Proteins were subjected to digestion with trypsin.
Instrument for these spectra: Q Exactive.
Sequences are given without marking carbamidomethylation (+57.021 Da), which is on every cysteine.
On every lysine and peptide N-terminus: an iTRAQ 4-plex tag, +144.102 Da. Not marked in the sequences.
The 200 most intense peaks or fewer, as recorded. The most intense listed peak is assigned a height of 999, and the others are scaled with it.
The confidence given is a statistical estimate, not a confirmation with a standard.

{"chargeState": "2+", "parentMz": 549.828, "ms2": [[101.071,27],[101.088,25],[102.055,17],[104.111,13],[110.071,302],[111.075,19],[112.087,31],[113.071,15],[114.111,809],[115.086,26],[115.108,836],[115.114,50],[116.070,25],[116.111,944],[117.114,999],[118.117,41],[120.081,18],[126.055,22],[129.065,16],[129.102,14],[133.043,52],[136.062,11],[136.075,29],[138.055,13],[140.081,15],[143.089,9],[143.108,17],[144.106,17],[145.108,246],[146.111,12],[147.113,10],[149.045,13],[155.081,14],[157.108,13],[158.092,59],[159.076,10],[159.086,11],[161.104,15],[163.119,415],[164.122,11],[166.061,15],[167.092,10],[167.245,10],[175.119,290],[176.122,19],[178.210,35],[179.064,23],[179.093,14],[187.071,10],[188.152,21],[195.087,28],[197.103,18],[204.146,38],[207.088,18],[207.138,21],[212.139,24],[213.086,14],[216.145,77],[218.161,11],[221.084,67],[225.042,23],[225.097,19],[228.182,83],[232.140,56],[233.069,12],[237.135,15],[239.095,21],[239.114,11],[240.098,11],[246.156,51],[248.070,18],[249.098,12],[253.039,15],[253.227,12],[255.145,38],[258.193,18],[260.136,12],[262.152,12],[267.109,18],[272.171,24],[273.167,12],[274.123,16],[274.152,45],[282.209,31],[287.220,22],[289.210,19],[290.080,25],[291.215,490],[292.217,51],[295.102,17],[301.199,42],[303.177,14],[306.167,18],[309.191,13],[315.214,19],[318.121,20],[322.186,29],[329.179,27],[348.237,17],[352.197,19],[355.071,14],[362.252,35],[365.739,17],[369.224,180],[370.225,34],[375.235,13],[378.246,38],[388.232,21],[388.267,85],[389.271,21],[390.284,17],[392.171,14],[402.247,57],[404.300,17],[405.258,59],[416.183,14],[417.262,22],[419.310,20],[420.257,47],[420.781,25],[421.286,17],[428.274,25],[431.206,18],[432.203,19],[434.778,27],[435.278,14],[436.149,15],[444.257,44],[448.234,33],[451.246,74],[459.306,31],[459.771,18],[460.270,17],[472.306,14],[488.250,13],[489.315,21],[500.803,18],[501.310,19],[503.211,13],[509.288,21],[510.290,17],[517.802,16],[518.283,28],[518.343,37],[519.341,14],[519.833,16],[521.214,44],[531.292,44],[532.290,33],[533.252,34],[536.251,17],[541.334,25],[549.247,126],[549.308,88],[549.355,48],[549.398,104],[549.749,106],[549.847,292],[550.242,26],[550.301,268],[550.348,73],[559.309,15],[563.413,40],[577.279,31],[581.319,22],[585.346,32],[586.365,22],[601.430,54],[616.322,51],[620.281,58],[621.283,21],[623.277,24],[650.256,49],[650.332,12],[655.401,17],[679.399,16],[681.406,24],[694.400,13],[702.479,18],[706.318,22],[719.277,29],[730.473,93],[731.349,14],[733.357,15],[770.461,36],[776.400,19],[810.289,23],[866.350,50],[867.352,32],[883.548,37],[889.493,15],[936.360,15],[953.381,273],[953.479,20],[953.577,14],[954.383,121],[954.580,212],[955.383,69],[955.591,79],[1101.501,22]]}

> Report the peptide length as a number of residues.
Residue count: 7.

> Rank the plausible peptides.
AVEHINK
Posterior probability: 0.95

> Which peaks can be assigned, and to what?
mz,ion
102.055,imm E
110.071,imm H
111.075,imm H 13C
114.111,reporter ion
115.108,reporter ion
115.114,reporter ion
116.111,reporter ion
117.114,reporter ion
118.117,reporter ion 13C
145.108,cleaved tag
146.111,cleaved tag 13C
188.152,a1
216.145,b1
287.220,a2
291.215,y1
292.217,y1 13C
315.214,b2
388.232,y2-NH3
405.258,y2
444.257,b3
501.310,y3-NH3
518.343,y3
581.319,b4
655.401,y4
694.400,b5

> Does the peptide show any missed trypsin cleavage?
No site was missed.

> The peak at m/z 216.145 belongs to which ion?
Ion b1 is the peak at m/z 216.145: the first residue (A), charge 1+.

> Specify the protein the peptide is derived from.
Alpha-enolase (Eno1, P17182), residues 65 to 71; the same sequence is also encoded elsewhere (other genes: 2).